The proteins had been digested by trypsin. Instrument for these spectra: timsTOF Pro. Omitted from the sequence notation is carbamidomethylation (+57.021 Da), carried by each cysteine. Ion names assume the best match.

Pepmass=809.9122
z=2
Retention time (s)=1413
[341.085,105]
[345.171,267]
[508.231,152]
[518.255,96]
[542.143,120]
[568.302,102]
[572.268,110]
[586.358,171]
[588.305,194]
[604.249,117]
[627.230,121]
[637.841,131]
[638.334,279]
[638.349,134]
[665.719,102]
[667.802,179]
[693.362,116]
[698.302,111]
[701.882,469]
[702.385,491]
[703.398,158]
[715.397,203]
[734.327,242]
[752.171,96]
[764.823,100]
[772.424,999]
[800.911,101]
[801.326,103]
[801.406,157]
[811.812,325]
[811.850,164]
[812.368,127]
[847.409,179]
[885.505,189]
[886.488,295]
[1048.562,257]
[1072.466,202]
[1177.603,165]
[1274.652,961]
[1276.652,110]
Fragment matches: y5 at 586.36 | y6 at 715.40 | y7 at 772.42 | y8 at 885.51 | y9 at 1048.56 | y10 at 1177.60 | y11 at 1274.65 | y11²⁺ at 637.84 | y12²⁺ at 701.88 | b3 at 345.17 | b6 at 734.33 | b7 at 847.41 | y12-NH3²⁺ at 693.36 | b9-H2O²⁺ at 508.23 | parent-H2O²⁺ at 800.91 | parent-NH3²⁺ at 801.41 | internal KPEY at 518.26 | y11²⁺ isotope at 638.35 | y12²⁺ isotope at 702.39
Plausible peptides:
* SEKPEYIGEAQVLR | near certain, 99%
Theoretical neutral mass: 1617.8362 Da
Share of listed intensity explained: 63%
Bonds covered: 8 of 13
Precursor neutral mass: 1617.810 Da
Residues the ladder does not order: S1-E2, A10-R14